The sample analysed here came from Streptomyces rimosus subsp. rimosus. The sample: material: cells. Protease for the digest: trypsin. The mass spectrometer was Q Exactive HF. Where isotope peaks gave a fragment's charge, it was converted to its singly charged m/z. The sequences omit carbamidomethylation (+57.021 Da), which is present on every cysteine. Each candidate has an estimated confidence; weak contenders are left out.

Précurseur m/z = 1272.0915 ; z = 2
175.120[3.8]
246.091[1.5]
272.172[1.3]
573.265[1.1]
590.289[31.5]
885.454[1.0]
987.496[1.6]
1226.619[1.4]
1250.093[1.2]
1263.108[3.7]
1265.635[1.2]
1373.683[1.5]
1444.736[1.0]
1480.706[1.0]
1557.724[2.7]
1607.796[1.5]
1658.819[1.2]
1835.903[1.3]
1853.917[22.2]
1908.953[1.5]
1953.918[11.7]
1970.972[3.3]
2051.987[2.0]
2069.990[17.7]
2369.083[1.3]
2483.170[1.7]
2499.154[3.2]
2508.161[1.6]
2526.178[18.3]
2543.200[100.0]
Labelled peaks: y1 at 175.120 | b2 at 246.091 | y4-17 at 573.265 | y4 at 590.289 | y10-17 at 1226.619 | y11-17 at 1373.683 | y13-17 at 1607.796 | y15-18 at 1835.903 | y15 at 1853.917 | b17 at 1953.918 | y17-18 at 2051.987 | y17 at 2069.990 | b20 at 2369.083 | prec at 2543.200
What it could be: {"MNLDTDTQYAFTRPIADHMFR": "probable, 90%"}
PTMs: none
Molecular formula: C111H167N31O34S2
Monoisotopic mass: 2542.1733 Da
Error: -1.9 ppm
Matched intensity: 81%
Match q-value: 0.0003
From protein: Fructose-bisphosphate aldolase (fba2, A0ABY3Z4Z8)
Measured neutral mass: 2542.168 Da
Residues the ladder does not order: M1-N2, L3-D4, T5-D6, T7-D17, H18-F20